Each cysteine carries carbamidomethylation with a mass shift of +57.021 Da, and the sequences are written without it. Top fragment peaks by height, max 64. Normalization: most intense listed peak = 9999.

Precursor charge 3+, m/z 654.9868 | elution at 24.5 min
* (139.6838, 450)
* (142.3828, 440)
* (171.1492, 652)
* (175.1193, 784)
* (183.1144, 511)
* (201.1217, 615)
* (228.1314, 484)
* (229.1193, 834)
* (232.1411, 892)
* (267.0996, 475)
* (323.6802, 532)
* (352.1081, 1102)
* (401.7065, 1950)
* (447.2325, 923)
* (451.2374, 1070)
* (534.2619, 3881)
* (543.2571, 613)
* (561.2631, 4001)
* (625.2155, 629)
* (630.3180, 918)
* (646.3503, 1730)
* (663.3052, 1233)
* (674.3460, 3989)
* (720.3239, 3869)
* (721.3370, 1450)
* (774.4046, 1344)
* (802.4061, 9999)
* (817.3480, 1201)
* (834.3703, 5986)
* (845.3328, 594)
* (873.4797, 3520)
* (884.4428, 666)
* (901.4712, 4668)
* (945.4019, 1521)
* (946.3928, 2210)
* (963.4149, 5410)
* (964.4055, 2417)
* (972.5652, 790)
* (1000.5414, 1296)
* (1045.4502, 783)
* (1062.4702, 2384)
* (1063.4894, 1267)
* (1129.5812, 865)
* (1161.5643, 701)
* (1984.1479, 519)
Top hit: TRDSTIQVVENGESSQGR (confidence 0.99)
Theoretical neutral mass: 1961.9403 Da; Precursor error: -0.9 ppm; Matched intensity: 82%; Protein: Uromodulin (UMOD, P07911); Observed mass: 1961.939 Da; Peptide ends: one end was not made by the enzyme
Fragment matches:
* (139.6838, 450) "unassigned"
* (142.3828, 440) "unassigned"
* (171.1492, 652) "unassigned"
* (175.1193, 784) "y1"
* (183.1144, 511) "unassigned"
* (201.1217, 615) "internal VE-CO"
* (228.1314, 484) "unassigned"
* (229.1193, 834) "internal VE"
* (232.1411, 892) "y2"
* (267.0996, 475) "unassigned"
* (323.6802, 532) "unassigned"
* (352.1081, 1102) "unassigned"
* (401.7065, 1950) "b7²⁺"
* (447.2325, 923) "y4"
* (451.2374, 1070) "b8²⁺"
* (534.2619, 3881) "y5"
* (543.2571, 613) "b5-H2O"
* (561.2631, 4001) "b5"
* (625.2155, 629) "unassigned"
* (630.3180, 918) "unassigned"
* (646.3503, 1730) "a6"
* (663.3052, 1233) "y6"
* (674.3460, 3989) "b6"
* (720.3239, 3869) "y7"
* (721.3370, 1450) "unassigned"
* (774.4046, 1344) "unassigned"
* (802.4061, 9999) "b7"
* (817.3480, 1201) "y8-NH3"
* (834.3703, 5986) "y8"
* (845.3328, 594) "unassigned"
* (873.4797, 3520) "a8"
* (884.4428, 666) "b8-NH3"
* (901.4712, 4668) "b8"
* (945.4019, 1521) "y9-H2O"
* (946.3928, 2210) "y9-NH3"
* (963.4149, 5410) "y9"
* (964.4055, 2417) "unassigned"
* (972.5652, 790) "unassigned"
* (1000.5414, 1296) "b9"
* (1045.4502, 783) "y10-NH3"
* (1062.4702, 2384) "y10"
* (1063.4894, 1267) "unassigned"
* (1129.5812, 865) "b10"
* (1161.5643, 701) "y11"
* (1984.1479, 519) "unassigned"

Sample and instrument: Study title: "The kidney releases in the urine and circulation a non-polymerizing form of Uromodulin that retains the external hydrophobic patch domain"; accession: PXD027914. Origin (species): Homo sapiens. Conditions of this sample: material: urine; method: Orbitrap Exploris 480, FAIMS 3 compensation voltages, 180 min gradient. The enzyme used for digestion was trypsin. Fragmentation was carried out by HCD.